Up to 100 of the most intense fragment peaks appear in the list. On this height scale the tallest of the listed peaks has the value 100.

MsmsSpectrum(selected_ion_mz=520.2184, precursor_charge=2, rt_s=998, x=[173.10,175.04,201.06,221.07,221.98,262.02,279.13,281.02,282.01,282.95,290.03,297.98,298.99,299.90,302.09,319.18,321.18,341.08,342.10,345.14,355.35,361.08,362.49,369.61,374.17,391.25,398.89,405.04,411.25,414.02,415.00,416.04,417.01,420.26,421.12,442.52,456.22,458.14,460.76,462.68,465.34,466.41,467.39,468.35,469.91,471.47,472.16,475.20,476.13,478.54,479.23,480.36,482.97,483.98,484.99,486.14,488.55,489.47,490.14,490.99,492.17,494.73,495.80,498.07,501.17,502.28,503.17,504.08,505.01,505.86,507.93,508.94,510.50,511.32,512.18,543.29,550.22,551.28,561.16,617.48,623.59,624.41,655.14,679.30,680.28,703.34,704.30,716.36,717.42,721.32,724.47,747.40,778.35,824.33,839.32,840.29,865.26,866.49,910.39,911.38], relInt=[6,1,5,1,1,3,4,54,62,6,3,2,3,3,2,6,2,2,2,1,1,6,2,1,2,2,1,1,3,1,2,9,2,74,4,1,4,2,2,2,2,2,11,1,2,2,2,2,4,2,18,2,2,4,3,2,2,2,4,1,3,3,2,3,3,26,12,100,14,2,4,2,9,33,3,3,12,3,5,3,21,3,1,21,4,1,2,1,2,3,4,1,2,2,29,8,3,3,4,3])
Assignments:
ion	m/z
a2	173.10
b2	201.06
y3	319.18
b3	361.08
y7++	420.26
b4-H2O	472.16
y4	479.23
y4 M+1	480.36
b4	490.14
b4 M+1	490.99
parent-H2O++	511.32
b5-H2O	543.29
y5	550.22
y5 M+1	551.28
b5	561.16
y6	679.30
y6 M+1	680.28
b6	721.32
y7	839.32
y7 M+1	840.29
b8	865.26
Leading candidate: SLC(cam)EAC(cam)GSR 0.99
Modifications: carbamidomethylation on C3 and carbamidomethylation on C6 | Error: -0.0 ppm | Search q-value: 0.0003 | Order not shown by the fragments: S1-L2, G7-S8

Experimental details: The peptides result from digestion with trypsin. Which fragmentation method? CID. MS2 resolution: low (0.5 m/z tolerance).